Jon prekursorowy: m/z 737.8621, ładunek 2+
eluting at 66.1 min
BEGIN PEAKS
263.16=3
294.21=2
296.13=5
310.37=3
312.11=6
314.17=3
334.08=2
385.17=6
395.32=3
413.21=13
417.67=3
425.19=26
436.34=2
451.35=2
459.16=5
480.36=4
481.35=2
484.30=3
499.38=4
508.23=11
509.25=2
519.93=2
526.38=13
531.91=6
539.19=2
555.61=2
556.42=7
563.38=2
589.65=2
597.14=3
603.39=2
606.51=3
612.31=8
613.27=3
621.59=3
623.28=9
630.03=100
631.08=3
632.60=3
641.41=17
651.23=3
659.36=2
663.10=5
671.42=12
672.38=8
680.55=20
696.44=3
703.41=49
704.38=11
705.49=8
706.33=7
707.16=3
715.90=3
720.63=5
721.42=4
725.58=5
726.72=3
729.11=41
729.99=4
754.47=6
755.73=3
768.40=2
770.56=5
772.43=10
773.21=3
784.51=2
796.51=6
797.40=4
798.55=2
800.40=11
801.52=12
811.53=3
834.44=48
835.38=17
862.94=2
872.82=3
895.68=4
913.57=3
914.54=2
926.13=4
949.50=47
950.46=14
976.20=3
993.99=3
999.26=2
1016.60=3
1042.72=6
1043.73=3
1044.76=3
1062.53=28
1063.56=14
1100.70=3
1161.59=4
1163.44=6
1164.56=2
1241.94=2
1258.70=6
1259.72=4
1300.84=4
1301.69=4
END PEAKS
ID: DTPVLDMPFFHR
P(correct): 99%
PTMs: none; Formula: C68H99N17O18S; Precursor error: +1.5 ppm; Share of listed intensity explained: 64%; Backbone bonds with an ion: 8 of 11; From protein: Peptide methionine sulfoxide reductase MsrA (msrA, A0A9X5LSF3); Residues: 19-30; Species: Cutibacterium granulosum; Neutral mass: 1473.710 Da
Identified fragments: [(630.03, "y10++"), (703.41, "y5+"), (834.44, "y6+"), (949.50, "y7+"), (729.11, "precursor-H2O++"), (1062.53, "y8+"), (680.55, "y11++"), (835.38, "y6+ iso1"), (641.41, "b6+"), (1063.56, "y8+ iso1"), (950.46, "y7+ iso1"), (526.38, "b5+"), (413.21, "b4+"), (671.42, "y11-H2O++"), (704.38, "y5+ iso1"), (508.23, "b5-H2O+"), (772.43, "b7+"), (623.28, "b6-H2O+"), (754.47, "b7-H2O+"), (1258.70, "y10+"), (385.17, "a4+"), (296.13, "b3-H2O+"), (1259.72, "y10+ iso1"), (1161.59, "y9+"), (314.17, "b3+"), (1016.60, "b9+"), (395.32, "b4-H2O+"), (294.21, "y2-H2O+"), (509.25, "b5-H2O+ iso1")]

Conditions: Sample species: Cutibacterium granulosum DSM 20700. Peptides were generated by digestion with trypsin. MS/MS on Orbitrap Fusion Lumos, fragmentation by CID. MS2 resolution: low (0.5 m/z tolerance).